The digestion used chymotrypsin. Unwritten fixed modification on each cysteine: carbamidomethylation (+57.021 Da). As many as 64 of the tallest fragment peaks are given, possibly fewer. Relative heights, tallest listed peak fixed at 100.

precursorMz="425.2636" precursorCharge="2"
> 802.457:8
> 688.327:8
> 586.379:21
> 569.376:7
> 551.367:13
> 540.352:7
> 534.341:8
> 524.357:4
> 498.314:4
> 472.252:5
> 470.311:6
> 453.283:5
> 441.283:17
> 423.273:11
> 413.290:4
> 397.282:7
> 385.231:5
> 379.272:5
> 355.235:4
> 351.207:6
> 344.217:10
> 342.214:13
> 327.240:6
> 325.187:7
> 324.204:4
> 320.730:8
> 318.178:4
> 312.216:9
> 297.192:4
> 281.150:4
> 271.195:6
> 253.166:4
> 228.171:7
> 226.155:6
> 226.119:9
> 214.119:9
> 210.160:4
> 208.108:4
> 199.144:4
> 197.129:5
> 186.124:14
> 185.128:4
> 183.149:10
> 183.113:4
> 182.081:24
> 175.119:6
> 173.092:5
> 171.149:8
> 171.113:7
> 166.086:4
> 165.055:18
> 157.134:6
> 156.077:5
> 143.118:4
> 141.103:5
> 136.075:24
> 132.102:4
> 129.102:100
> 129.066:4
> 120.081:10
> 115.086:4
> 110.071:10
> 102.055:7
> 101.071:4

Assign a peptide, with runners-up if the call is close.
KNVKVVY, probability 0.99

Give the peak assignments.
imm. Y: 136.08
y1: 182.08
b2-NH3: 226.12
y2: 281.15
b3-H2O: 324.20
b3-NH3: 325.19
internal VKV: 327.24
b3: 342.21
internal NVKV: 441.28
b4-NH3: 453.28
b4: 470.31
b5-H2O: 551.37
b5: 569.38

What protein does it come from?
Vitellogenin-6 (vit-6, P18948), residues 1395 to 1401.

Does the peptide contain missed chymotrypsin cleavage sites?
Zero.

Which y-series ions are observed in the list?
y1 and y2.